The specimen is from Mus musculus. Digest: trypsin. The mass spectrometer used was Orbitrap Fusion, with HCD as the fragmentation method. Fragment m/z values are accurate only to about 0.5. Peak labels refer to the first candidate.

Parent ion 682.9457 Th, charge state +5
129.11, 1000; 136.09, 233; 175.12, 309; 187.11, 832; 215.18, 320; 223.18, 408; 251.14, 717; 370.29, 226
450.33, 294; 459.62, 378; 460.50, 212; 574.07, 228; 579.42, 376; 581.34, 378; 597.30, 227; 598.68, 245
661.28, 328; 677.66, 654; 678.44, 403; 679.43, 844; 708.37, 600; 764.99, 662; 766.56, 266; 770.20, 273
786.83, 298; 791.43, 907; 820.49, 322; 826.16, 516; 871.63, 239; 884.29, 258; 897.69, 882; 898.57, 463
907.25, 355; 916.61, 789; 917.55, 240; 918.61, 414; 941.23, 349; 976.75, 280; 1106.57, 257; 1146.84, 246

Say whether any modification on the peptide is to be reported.
Modifications to report: none.

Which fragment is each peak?
175.12 [y1 +R], 450.33 [y3 +FK], 579.42 [y4 +E], 708.37 [y5 +E], 918.61 [y7 +PL], 1106.57 [y9 +TS], 770.20 [y13++], 897.69 [y16++ +PSA], 598.68 [y16+++], 941.23 [y17++ +S], 976.75 [y18++ +A], 1146.84 [y21++ +PDQ], 764.99 [y21+++], 251.14 [b2 +HL], 677.66 [b6], 791.43 [b7 +N], 370.29 [b3-H2O], 223.18 [a2], 679.43 [precursor-H2O^5]

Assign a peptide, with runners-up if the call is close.
HLHAFANSLKPDQASPSAHSHATSPLEEFKR - 0.99

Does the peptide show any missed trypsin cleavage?
1, on the C-terminal side of K30.

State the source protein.
Sphingomyelin phosphodiesterase 4 (Smpd4, Q6ZPR5), residues 335 to 365.

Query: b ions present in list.
b2, b6 and b7.